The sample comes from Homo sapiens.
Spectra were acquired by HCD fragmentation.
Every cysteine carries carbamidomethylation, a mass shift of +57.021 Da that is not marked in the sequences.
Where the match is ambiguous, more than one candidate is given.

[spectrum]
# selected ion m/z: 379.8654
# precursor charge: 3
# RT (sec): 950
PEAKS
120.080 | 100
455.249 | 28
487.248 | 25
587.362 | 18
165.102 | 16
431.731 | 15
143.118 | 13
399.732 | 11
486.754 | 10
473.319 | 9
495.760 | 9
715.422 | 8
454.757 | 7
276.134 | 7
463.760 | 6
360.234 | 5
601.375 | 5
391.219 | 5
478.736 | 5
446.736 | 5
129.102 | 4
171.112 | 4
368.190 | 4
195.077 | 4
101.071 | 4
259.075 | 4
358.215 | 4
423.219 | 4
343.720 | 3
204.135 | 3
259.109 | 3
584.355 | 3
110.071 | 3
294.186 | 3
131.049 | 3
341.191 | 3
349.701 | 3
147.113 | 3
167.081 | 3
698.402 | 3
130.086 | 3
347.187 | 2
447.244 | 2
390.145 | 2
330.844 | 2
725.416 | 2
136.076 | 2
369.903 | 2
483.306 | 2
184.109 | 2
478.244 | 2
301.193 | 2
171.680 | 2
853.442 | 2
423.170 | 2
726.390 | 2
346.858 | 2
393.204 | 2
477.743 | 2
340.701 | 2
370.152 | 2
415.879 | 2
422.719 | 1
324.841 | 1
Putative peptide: FQM[Oxidation]NQLRGK (99%)
Mass error: -1.5 ppm
Share of listed intensity explained: 58%
Cleavages seen: 8 of 8
Source protein: Serotransferrin (TF, P02787)
Protein positions: 126-134
Precursor neutral mass: 1136.574 Da
Interpreted peaks: imm. Q at 101.071, imm. F at 120.080, y1-H2O at 129.102, y1-NH3 at 130.086, y1 at 147.113, y2 at 204.135, b2-NH3 at 259.109, b2 at 276.134, y5(2+) at 301.193, y8(3+) at 330.844, y6-NH3(2+) at 349.701, y6(2+) at 358.215, y3 at 360.234, int QM[Oxidation]N at 390.145, y7-CH4SO(2+) at 399.732, b3 at 423.170, y7-NH3(2+) at 423.219, y7(2+) at 431.731, y8-CH4SO(2+) at 463.760, y4 at 473.319, y8-NH3(2+) at 487.248, y8(2+) at 495.760, y5-NH3 at 584.355, y5 at 601.375, y6 at 715.422